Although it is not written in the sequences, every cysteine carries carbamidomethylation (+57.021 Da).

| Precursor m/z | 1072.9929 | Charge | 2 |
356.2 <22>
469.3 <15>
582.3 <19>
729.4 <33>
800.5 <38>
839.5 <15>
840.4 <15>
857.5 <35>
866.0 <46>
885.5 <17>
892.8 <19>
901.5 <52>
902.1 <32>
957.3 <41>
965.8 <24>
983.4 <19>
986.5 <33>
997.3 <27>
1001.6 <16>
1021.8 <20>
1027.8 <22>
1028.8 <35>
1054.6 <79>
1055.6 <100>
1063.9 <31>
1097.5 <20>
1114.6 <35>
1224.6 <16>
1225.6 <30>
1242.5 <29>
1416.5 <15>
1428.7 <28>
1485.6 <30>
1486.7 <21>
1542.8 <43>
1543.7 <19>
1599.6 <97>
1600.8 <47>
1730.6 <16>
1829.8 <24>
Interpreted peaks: 582.3 -> y4 | 729.4 -> y5 | 800.5 -> y13++ | 839.5 -> y6-H2O | 857.5 -> y6 | 866.0 -> y14++ | 885.5 -> b9-H2O | 901.5 -> y15++ | 965.8 -> y16++ | 986.5 -> y7 | 997.3 -> b17++ | 1063.9 -> precursor-H2O++ | 1097.5 -> y8-NH3 | 1114.6 -> y8 | 1224.6 -> y9-H2O | 1242.5 -> y9 | 1416.5 -> b13 | 1428.7 -> y10 | 1485.6 -> y11 | 1486.7 -> y11 M+1 | 1542.8 -> y12 | 1543.7 -> y12 M+1 | 1599.6 -> y13 | 1730.6 -> y14 | 1829.8 -> b16
Peptide: LTEAMGGGWQQEQFEHYK(+6.02)
P(correct): 99%
Mods: a heavy SILAC label on K18
Calculated mass: 2143.9729 Da
Precursor mass error: -0.8 ppm
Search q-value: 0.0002
Neutral mass: 2143.971 Da
Residues the ladder does not order: L1-T2, E15-H16

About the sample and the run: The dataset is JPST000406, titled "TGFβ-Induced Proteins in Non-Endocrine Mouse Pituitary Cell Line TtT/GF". Material from Mus musculus was analysed. Recorded for this sample: strain: TtT/GF; material: cultured cells; silac mix: vehicle (light) and SB431542 TGFβ receptor I inhibitor (heavy); fraction: fraction 5. Protease for the digest: trypsin. Measured on LTQ Orbitrap. Fragment tolerance: 0.5 m/z.